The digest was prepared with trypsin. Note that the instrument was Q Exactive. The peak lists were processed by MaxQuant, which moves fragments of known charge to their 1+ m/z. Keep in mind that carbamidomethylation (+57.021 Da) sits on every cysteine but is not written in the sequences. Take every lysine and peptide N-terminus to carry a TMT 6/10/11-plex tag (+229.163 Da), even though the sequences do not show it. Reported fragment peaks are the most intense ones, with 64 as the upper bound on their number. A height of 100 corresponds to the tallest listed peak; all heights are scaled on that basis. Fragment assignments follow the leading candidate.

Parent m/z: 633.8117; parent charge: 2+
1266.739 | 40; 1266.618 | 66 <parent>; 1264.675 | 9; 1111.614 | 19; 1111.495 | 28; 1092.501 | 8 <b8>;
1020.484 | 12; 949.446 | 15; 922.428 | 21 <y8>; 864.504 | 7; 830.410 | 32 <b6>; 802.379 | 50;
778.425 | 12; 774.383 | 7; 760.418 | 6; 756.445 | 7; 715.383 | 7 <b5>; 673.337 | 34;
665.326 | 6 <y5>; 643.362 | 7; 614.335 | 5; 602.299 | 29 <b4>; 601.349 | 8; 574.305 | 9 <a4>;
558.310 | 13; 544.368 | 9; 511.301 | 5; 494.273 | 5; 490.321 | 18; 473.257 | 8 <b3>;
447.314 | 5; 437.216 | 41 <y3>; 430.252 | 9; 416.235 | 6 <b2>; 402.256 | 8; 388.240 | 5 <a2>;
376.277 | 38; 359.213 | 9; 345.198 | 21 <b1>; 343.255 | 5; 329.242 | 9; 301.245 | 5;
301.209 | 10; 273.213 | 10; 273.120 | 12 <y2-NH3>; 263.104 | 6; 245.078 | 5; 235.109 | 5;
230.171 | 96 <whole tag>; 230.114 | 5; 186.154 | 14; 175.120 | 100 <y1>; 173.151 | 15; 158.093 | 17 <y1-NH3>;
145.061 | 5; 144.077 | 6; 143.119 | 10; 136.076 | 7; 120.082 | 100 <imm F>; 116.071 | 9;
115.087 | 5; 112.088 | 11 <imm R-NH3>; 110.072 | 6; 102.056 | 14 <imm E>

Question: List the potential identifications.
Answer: DAGEIDFDR
Match confidence: 99%

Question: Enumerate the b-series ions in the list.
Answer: b1, b2, b3, b4, b5, b6 and b8.

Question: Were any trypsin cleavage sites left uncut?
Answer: There are none.